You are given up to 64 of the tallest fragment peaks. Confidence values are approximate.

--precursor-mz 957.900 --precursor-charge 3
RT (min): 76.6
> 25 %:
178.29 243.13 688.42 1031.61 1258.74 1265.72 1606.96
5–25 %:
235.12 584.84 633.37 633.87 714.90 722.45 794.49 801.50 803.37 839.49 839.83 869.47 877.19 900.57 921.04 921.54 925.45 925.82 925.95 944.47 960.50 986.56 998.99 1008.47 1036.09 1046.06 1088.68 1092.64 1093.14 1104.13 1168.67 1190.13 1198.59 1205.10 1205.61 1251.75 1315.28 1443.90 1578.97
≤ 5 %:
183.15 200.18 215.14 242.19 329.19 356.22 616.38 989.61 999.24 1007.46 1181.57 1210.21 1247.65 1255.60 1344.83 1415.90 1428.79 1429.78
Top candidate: IEIPVLPLRDVVVYPHMVIPLFVGR [99%]
Modifications: none | Molecular formula: C138H223N33O31S | Theoretical neutral mass: 2870.6608 Da | Protein match: Lon protease (lon, P0A9M0) | Position in protein: 9-33 | Neutral mass: 2870.678 Da | Residues the ladder does not order: I1-E2, V5-L6, P7-V12, P20-R25
Assigned peaks: a2 215.14, internal PH 235.12, b2 243.13, b3 356.22, y10²⁺ 584.84, y11²⁺ 633.37, y11²⁺ M+1 633.87, y6 688.42, y12²⁺ 714.90, b13²⁺ 722.45, y7 801.50, y22³⁺ 839.49, y22³⁺ M+1 839.83, y23³⁺ 877.19, y8 900.57, b16²⁺ 921.04, b16²⁺ M+1 921.54, b17²⁺ 986.56, y9 1031.61, b18²⁺ 1036.09, b19²⁺ 1092.64, b19²⁺ M+1 1093.14, y19²⁺ 1104.13, y10 1168.67, y21²⁺ 1210.21, y22²⁺ 1258.74, y11 1265.72, y23²⁺ 1315.28, b12 1344.83, a13 1415.90, y12 1428.79, y12 M+1 1429.78, b13 1443.90, a14 1578.97, b14 1606.96

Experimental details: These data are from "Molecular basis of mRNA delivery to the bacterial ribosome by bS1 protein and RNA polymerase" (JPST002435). Taxonomy: Escherichia coli. Whole-cell cross-linking of E. coli, RpoB pull-down, digestion, peptide size-exclusion chromatography fractionation; LC-MS/MS on Orbitrap Fusion Lumos. Recorded for this sample: fraction: peptide SEC fraction 5. The protein sample was treated with trypsin for digestion. Instrument and fragmentation method: Orbitrap Fusion Lumos, HCD.